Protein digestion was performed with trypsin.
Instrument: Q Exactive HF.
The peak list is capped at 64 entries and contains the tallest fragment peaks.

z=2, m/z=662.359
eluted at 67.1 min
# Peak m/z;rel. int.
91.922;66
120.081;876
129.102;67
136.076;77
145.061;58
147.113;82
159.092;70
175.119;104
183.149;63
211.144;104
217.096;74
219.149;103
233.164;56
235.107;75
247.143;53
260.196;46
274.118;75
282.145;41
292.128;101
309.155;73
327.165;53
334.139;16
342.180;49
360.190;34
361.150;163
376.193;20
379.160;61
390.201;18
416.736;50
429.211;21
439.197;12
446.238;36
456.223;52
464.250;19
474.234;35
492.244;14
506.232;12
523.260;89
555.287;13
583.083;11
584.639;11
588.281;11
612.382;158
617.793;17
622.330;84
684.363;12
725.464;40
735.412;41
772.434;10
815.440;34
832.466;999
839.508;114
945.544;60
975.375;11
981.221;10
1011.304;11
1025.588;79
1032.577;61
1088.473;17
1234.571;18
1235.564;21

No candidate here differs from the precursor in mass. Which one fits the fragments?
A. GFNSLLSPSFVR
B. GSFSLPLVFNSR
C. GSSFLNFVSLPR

Best fit: B

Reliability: very high, 99%
Peak labels: y1 (175.12), y3 (376.19), y4 (523.26), y5 (622.33), y6 (735.41), y7 (832.47), y7^2+ (416.74), y8 (945.54), y9 (1032.58), b2 (145.06), b3 (292.13), b4 (379.16), b5 (492.24), y4-NH3 (506.23), y7-NH3 (815.44), b3-H2O (274.12), b4-H2O (361.15), b5-H2O (474.23), b7-H2O (684.36), a5 (464.25), internal LP-CO (183.15), internal LP (211.14), internal SF-H2O (217.10), internal VF-CO (219.15), internal SF (235.11), internal VF (247.14), immonium F (120.08)